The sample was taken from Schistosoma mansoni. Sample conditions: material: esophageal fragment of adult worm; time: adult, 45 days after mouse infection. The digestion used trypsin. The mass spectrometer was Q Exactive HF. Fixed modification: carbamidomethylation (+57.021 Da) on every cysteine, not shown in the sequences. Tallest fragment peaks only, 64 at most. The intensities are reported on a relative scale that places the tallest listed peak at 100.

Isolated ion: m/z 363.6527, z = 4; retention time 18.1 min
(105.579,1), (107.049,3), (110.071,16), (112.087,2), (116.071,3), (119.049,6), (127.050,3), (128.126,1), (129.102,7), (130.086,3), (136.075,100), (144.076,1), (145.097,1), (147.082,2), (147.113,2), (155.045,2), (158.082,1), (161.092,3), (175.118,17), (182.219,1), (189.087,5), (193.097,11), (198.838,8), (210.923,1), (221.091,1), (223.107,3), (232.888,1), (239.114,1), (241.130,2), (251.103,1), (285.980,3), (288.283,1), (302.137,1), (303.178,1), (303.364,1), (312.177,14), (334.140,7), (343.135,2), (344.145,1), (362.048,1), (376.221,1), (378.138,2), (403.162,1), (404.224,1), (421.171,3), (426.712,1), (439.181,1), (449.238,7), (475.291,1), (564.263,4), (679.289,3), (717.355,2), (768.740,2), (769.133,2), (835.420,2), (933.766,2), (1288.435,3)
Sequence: STYSYGNDDHHR
Confidence: 0.99
Modified residues: none
Molecular formula: C60H82N20O23
Error: -3.1 ppm
Bond coverage: 7 of 11
Protein: DUF3800 domain-containing protein (G4LX23)
Protein's organism: Schistosoma mansoni
Neutral mass: 1450.582 Da
Residues whose order the peaks leave open: S1-T2, Y3-S4, Y5-N7
Interpreted peaks:
136.075: imm. Y
175.118: y1
110.071: imm. H
312.177: y2
193.097: int YG-CO
449.238: y3
334.140: b3-H2O
189.087: b2
564.263: y4
223.107: int YS-CO
161.092: a2
679.289: y5
421.171: b4-H2O
112.087: imm. R-NH3
251.103: int YS
221.091: int YG
439.181: b4